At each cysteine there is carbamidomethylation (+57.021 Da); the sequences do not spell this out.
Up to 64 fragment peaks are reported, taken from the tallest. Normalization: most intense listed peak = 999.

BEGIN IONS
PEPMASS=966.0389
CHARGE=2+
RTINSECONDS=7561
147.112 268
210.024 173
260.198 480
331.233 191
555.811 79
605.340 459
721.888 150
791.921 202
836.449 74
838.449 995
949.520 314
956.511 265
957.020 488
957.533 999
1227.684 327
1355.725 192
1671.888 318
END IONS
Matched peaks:
ion	m/z
y1	147.112
y2	260.198
y3	331.233
b12	1227.684
b13	1355.725
b14²⁺	721.888
b17	1671.888
b17²⁺	836.449
b11-H2O²⁺	555.811
b12-H2O²⁺	605.340
b16-H2O²⁺	791.921
precursor-H2O²⁺	957.020
precursor-NH3²⁺	957.533
What it could be:
1. RPIYAGNAIATVQSSAAIK 90%
Molecular formula: C85H143N25O26 | Monoisotopic mass: 1930.0636 Da | Precursor error: -0.2 ppm | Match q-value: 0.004 | Protein match: Electron transfer flavoprotein subunit alpha (etfA, Q88F97) | Neutral mass: 1930.063 Da

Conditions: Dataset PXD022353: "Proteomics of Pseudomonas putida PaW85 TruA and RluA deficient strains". The biological material was derived from Pseudomonas putida KT2440. Sample conditions: strain: PaW85 (KT2440 isogenic); material: whole cells; genotype: wild type; medium: M9 glucose + casamino acids; time: mid-log phase. enzyme=trypsin. The instrument was LTQ Orbitrap XL.